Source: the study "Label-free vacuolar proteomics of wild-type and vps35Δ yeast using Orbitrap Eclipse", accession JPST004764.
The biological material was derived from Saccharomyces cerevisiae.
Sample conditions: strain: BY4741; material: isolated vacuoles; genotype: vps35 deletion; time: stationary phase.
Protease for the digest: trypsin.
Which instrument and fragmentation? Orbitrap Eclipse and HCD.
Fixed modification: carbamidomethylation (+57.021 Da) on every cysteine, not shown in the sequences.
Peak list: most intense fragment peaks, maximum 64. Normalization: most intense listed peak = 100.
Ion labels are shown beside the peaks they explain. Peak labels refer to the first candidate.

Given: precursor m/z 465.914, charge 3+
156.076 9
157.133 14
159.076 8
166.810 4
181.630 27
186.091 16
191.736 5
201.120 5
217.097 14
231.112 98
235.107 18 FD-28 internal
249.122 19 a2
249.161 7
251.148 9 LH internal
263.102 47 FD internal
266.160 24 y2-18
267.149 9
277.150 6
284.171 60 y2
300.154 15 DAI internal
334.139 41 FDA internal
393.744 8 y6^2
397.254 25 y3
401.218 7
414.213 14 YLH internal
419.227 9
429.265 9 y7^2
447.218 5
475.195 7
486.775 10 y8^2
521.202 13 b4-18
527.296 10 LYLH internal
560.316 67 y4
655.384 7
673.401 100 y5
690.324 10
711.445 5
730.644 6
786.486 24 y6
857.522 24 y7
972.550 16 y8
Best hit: EFFDAILYLHK [99%]
Elemental formula: C69H98N14O17; Calculated monoisotopic mass: 1394.7234 Da; Explained intensity: 66%; Backbone bonds with an ion: 7 of 10; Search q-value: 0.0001; Organism: Saccharomyces cerevisiae; Measured neutral mass: 1394.720 Da; Order not fixed by the main ion series: E1-F3, H10-K11